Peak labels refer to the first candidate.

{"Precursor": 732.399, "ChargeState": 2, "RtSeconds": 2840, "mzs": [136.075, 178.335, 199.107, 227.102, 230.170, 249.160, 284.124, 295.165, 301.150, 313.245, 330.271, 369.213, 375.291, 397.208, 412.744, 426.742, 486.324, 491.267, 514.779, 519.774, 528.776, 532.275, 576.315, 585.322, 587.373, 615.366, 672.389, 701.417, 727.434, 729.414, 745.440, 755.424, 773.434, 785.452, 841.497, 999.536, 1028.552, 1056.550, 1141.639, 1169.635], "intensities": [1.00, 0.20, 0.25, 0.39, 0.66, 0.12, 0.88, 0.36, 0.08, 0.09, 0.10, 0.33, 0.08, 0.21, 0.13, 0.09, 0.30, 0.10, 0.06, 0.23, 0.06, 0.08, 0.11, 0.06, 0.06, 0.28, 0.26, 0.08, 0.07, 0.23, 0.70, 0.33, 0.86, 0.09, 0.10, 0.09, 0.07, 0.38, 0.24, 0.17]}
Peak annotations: 136.075 -> immonium Y, 284.124 -> int PEG, 773.434 -> b5, 745.440 -> a5, 230.170 -> cleaved tag, 227.102 -> int PE, 1056.550 -> b8, 295.165 -> y2, 755.424 -> b5-H2O, 486.324 -> b2, 615.366 -> b3, 672.389 -> b4, 199.107 -> int TP, 1141.639 -> a9, 519.774 -> b8-H2O++, 397.208 -> int PEGL, 1169.635 -> b9, 576.315 -> b9-H2O++, 330.271 -> a1, 491.267 -> b7-H2O++, 999.536 -> b7, 426.742 -> b6-H2O++, 1028.552 -> a8, 587.373 -> a3, 528.776 -> b8++, 585.322 -> b9++
Candidate: K[+229.1629]QEGTPEGLYL
P(correct): 90%
Mods: a TMT 6/10/11-plex tag on K1
Chemical formula: C63[13C]4H107N14[15N]O21
Calculated monoisotopic mass: 1462.7870 Da
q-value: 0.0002
Protein match: 26S proteasome regulatory subunit 4 (PSMC1, P62191)
Taxon: Homo sapiens
Measured neutral mass: 1462.783 Da
Order not fixed by the main ion series: K1-Q2, P6-E7, Y10-L11

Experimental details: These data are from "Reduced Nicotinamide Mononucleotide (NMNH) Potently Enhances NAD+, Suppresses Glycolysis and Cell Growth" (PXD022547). Taxonomy: Homo sapiens. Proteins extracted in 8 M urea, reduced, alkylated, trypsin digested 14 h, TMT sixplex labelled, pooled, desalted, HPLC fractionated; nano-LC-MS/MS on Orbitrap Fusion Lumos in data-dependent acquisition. Sample details: material: cultured cells. Digestion of the proteins employed trypsin. Instrument: Orbitrap Fusion Lumos, HCD.